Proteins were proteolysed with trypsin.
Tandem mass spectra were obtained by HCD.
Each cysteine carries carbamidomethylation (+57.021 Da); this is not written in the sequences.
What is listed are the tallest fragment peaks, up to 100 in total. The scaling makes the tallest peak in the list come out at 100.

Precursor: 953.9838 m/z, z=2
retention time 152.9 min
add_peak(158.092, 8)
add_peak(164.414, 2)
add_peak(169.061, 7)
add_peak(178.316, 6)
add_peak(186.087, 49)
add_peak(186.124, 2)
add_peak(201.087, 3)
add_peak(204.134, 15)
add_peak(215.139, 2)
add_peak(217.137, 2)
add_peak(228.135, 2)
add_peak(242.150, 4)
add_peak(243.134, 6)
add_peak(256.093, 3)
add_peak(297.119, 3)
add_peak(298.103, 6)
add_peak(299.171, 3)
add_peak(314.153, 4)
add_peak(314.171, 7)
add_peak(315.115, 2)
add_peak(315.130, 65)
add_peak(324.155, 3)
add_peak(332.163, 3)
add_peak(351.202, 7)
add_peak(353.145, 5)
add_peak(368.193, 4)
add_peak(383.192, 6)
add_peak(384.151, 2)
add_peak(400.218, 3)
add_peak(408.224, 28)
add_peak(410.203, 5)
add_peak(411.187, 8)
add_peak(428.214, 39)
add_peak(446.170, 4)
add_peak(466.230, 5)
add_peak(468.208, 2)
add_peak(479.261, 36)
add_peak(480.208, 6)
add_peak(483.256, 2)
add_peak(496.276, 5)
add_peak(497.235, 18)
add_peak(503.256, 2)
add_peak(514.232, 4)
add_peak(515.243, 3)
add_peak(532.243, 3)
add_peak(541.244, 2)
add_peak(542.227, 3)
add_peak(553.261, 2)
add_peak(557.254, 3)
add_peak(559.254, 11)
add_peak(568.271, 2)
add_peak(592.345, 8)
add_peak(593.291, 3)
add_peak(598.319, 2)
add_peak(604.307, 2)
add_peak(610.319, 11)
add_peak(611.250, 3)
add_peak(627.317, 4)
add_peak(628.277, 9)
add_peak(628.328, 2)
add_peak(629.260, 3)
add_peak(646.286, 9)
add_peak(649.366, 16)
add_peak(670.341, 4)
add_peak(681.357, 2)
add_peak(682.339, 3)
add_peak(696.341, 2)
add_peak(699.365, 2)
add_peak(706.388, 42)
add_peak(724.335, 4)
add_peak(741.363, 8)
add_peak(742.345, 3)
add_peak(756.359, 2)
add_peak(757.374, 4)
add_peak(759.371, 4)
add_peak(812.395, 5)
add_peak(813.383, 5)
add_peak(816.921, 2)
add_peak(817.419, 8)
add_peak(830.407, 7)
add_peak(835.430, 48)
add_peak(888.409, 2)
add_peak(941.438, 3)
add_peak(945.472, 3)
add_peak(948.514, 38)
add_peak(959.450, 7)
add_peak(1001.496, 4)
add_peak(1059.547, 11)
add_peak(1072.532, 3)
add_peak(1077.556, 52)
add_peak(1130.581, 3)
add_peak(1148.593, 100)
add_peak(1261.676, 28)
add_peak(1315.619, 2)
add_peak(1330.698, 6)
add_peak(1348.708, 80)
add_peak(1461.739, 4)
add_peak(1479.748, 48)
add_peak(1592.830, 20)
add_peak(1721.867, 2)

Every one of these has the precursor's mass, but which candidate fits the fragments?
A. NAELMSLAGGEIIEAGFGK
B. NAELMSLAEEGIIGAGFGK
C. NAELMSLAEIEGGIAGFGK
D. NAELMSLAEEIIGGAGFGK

Candidate C, NAELMSLAEIEGGIAGFGK.

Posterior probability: 99%
Peak labels: 158.092: a2; 169.061: b2-NH3; 186.087: b2; 186.124: y2-H2O; 201.087: internal AE; 204.134: y2; 215.139: internal EL-CO; 228.135: internal GGI; 242.150: internal GIA; 243.134: internal EL; 297.119: b3-H2O; 298.103: b3-NH3; 299.171: internal GGIA; 314.153: internal LMS-H2O; 314.171: internal AEL; 315.130: b3; 332.163: internal LMS; 351.202: y3; 400.218: a4; 408.224: y4; 410.203: b4-H2O; 411.187: b4-NH3; 428.214: b4; 479.261: y5; 541.244: b5-H2O; 542.227: b5-NH3; 559.254: b5; 592.345: y6; 628.277: b6-H2O; 629.260: b6-NH3; 646.286: b6; 649.366: y7; 706.388: y8; 741.363: b7-H2O; 742.345: b7-NH3; 759.371: b7; 812.395: b8-H2O; 813.383: b8-NH3; 817.419: y9-H2O; 830.407: b8; 835.430: y9; 941.438: b9-H2O; 945.472: parent-NH3++; 948.514: y10; 959.450: b9; 1059.547: y11-H2O; 1072.532: b10; 1077.556: y11; 1130.581: y12-H2O; 1148.593: y12; 1261.676: y13; 1315.619: b13; 1330.698: y14-H2O; 1348.708: y14; 1461.739: y15-H2O; 1479.748: y15; 1592.830: y16; 1721.867: y17